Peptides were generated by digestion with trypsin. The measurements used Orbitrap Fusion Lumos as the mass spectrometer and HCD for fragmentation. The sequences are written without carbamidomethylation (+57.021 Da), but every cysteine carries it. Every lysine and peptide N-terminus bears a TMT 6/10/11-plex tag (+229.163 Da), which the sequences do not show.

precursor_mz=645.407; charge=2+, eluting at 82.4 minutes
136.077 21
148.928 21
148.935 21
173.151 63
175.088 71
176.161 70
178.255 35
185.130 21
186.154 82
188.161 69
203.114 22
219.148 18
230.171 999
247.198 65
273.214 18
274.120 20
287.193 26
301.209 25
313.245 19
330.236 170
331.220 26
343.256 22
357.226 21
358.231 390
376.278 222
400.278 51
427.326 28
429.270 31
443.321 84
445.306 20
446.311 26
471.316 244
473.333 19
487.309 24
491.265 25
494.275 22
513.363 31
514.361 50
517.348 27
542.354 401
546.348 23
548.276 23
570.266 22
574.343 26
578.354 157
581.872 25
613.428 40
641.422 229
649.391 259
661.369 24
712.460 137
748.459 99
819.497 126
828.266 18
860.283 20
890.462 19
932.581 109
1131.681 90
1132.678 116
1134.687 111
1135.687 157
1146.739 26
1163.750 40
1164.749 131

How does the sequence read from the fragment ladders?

The uncharged mass of the precursor at m/z 645.407 (2+) is 1288.799 Da.

Here is the y series, read from the C-terminus and starting from water plus a proton (19.018):
y1 376.278: +357.260 = K(+229.16)
y? 578.354: +202.076 = a gap that fits A + M, or D + S, or T + T (order open)
y? 649.391: +71.037 = A
y? 748.459: +99.068 = V
y? 819.497: +71.038 = A
y? 932.581: +113.084 = L/I
Spacing between the final y ion and MH+: 357.23 = Q with the terminal +229.16

b fragments, read from the N-terminus, starting with one proton (1.007):
b1 358.231: +357.224 = Q with the terminal +229.16
b2 471.316: +113.085 = L/I
b3 542.354: +71.038 = A
b4 641.422: +99.068 = V
b5 712.460: +71.038 = A
Delta (MH+ - H2O - last b): 559.34 = residues not identified by this step

These steps get as far as QLAVA[202.076]K, leaving the gaps open. L stands for leucine or isoleucine, which have the same mass.

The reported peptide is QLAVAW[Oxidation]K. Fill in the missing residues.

Gap 202.076 -> W[Oxidation] (202.074)
The peptide's calculated mass is 1288.791 Da.

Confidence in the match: high, 90%
Assignments: tag ion (230.17), b3 (542.35), b1 (358.23), y3 (649.39), b2 (471.32), b4 (641.42), y1 (376.28), a1 (330.24), y2 (578.35), b5 (712.46), y5 (819.50), y6 (932.58), y4 (748.46), a2 (443.32), a3 (514.36), a4 (613.43), LA internal (185.13), AW[Oxidation] internal (274.12)